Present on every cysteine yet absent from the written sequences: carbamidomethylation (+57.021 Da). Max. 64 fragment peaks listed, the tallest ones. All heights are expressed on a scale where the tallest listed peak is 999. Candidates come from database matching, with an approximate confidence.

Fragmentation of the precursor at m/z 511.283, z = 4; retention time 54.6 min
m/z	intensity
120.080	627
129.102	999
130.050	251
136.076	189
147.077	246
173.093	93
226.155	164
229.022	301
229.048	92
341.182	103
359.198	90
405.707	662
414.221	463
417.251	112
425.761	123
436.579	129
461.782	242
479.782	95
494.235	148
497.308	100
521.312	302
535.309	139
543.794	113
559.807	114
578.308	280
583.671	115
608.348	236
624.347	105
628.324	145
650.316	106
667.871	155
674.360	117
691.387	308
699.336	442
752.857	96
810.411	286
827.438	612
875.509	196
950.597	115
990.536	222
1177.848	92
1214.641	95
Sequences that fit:
#1 KARINEDPKDALLRQFQ, probability 0.90
Elemental formula: C89H148N28O27 | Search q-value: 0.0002 | Protein match: Kinesin-like protein KIF3A (KIF3A, Q9Y496) | Position in protein: 348-364 | Species: Homo sapiens | Residues the ladder does not order: K1-D7, P8-K9, A11-L12, R14-Q15
Annotated peaks: 120.080 imm(F); 130.050 y1-NH3; 147.077 y1; 226.155 internal PK; 341.182 internal DPK; 405.707 b7-NH3++; 414.221 b7++; 578.308 y4; 583.671 b15+++; 608.348 y10++; 674.360 y5-NH3; 691.387 y5; 810.411 b7-NH3; 827.438 b7; 875.509 y7; 990.536 y8

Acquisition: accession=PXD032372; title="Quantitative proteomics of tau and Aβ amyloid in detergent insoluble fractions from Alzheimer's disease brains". Species of origin: Homo sapiens. Recorded for this sample: material: frontal cortex; clinical group: Alzheimer's disease. Digestion: Lys-N. Recorded with HCD fragmentation (instrument: Orbitrap Eclipse).